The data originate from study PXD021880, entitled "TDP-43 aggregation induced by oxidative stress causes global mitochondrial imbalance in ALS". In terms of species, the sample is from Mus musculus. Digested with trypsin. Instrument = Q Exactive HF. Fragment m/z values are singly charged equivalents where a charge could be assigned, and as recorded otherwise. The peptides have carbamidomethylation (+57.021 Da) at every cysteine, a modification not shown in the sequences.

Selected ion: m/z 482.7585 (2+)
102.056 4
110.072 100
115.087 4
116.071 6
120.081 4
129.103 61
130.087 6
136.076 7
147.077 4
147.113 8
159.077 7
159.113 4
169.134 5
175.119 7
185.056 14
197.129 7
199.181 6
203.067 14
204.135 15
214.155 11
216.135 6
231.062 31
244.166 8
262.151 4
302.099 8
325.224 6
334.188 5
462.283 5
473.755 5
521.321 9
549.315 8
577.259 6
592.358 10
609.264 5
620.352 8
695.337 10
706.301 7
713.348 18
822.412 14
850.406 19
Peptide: QLKEFDGK - 0.40; alternatively PGGSTFTIGK - 0.10
The fragments do not clearly separate these candidates.
Observed mass: 963.502 Da
Peak assignments, taking the likeliest candidate:
129.103 → y1-H2O
204.135 → y2
214.155 → a2
147.113 → y1
130.087 → y1-NH3
577.259 → y5-H2O
473.755 → prec-H2O(2+)
102.056 → imm E
120.081 → imm F